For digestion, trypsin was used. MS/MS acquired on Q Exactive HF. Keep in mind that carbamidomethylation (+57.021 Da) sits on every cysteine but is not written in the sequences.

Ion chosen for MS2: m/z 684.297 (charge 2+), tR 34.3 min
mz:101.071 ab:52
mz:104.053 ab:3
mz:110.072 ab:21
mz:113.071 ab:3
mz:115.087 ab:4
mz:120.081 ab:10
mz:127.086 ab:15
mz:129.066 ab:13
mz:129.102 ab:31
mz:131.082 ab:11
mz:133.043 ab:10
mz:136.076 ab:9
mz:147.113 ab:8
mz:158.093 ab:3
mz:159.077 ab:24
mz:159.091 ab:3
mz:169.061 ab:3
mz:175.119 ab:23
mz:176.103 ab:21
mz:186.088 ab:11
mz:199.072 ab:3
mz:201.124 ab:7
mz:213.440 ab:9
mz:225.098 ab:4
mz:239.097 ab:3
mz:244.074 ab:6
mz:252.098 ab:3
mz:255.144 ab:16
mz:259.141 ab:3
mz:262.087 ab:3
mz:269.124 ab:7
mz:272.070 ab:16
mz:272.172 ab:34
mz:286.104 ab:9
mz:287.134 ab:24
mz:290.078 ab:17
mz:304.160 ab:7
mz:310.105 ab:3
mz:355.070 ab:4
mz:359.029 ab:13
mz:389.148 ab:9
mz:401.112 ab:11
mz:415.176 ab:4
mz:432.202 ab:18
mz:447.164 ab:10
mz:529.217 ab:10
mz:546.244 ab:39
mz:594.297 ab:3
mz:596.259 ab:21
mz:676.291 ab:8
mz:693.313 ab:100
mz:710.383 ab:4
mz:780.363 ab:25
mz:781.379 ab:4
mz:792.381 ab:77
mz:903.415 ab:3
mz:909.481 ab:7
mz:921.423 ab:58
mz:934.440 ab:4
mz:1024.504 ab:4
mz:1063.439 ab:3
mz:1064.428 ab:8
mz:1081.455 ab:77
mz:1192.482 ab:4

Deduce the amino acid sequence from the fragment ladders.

Since the precursor at m/z 684.297 has charge 2+, its neutral mass is 1366.579 Da.

y series, C-terminal end first, starting from the mass of water plus a proton (19.018):
y1 175.119: +156.101 = R
y2 272.172: +97.053 = P
y3 432.202: +160.030 = C(+57.02)
y4 546.244: +114.042 = N
y5 693.313: +147.069 = F
y6 792.381: +99.068 = V
y7 921.423: +129.042 = E
y8 1081.455: +160.032 = C(+57.02)
Step from the last y ion to MH+: 286.13 = a gap, left open

Reading from the N-terminal end, the b series starts at a proton (1.007):
b2 159.077: +158.070 = possibly A + S, or G + T (order not shown)
b3 287.134: +128.057 = Q
b4 447.164: +160.030 = C(+57.02)

Combined: [gap 158.070]QCEVFNCPR. These steps give only the mass of each gap.

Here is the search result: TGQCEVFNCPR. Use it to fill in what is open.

Gap 158.070 -> TG (158.069)
Calculated mass 1366.576 Da; observed 1366.579 Da.

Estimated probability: 99%
Marked peaks:
- imm Q, 101.07
- imm F, 120.08
- a(2)+, 131.08
- imm C(cam), 133.04
- y(1)-NH3+, 158.09
- b(2)+, 159.08
- y(1)+, 175.12
- int(GQ), 186.09
- y(2)-NH3+, 255.14
- a(3)+, 259.14
- int(CE-CO), 262.09
- b(3)-H2O+, 269.12
- int(CE-H2O), 272.07
- y(2)+, 272.17
- b(3)+, 287.13
- int(CE), 290.08
- int(CEV), 389.15
- y(3)-NH3+, 415.18
- y(3)+, 432.20
- b(4)+, 447.16
- y(4)-NH3+, 529.22
- y(4)+, 546.24
- y(9)-H2O++, 596.26
- y(5)-NH3+, 676.29
- y(5)+, 693.31
- y(6)+, 792.38
- y(7)-H2O+, 903.42
- y(7)+, 921.42
- y(8)-H2O+, 1063.44
- y(8)-NH3+, 1064.43
- y(8)+, 1081.46
- y(9)-NH3+, 1192.48